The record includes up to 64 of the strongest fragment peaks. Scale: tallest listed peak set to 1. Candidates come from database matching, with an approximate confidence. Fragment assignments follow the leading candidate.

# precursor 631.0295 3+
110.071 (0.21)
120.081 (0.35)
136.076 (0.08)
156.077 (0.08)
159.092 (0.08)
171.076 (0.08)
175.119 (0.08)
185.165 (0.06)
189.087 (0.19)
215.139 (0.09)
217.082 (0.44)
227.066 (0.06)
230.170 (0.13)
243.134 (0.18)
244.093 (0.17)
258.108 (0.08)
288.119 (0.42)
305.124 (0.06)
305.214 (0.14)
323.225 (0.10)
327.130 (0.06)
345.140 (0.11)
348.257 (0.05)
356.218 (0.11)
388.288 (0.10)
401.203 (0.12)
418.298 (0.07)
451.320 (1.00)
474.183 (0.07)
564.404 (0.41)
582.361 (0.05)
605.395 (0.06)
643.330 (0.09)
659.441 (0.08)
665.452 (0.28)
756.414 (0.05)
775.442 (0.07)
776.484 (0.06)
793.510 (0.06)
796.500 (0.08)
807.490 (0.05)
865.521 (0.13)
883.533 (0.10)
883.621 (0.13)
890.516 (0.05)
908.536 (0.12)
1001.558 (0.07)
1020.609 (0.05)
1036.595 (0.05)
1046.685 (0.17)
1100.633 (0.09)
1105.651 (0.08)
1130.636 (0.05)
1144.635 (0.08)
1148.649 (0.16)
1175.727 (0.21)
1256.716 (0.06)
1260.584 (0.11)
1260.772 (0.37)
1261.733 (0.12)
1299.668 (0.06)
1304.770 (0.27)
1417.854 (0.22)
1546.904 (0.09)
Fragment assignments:
m/z 451.320: y1 +K(tmtpro)
m/z 564.404: y2 +L
m/z 665.452: y3 +T
m/z 793.510: y4 +Q
m/z 908.536: y5 +D
m/z 1036.595: y6 +Q
m/z 217.082: b2 +SE
m/z 288.119: b3 +A
m/z 401.203: b4 +L
m/z 643.330: b6 +LE
m/z 756.414: b7 +L
m/z 776.484: y4-NH3
m/z 189.087: a2
m/z 327.130: DQT-H2O internal
m/z 345.140: DQT internal
m/z 356.218: LLE internal
m/z 305.214: intact tag
Best match: SEALLELVQDQTLK(tmtpro)
Match confidence: almost certain, 99%
Competing matches: n/a
Formula: C77[13C]7H144N18[15N]2O28; Calculated mass: 1890.0634 Da; Precursor error: +1.7 ppm; Explained intensity: 41%; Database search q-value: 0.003

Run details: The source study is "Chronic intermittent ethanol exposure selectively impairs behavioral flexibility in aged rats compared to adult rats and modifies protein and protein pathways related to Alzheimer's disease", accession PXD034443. Species sampled: Rattus norvegicus. Proteolytic enzyme: trypsin. Acquisition instrument: Q Exactive HF.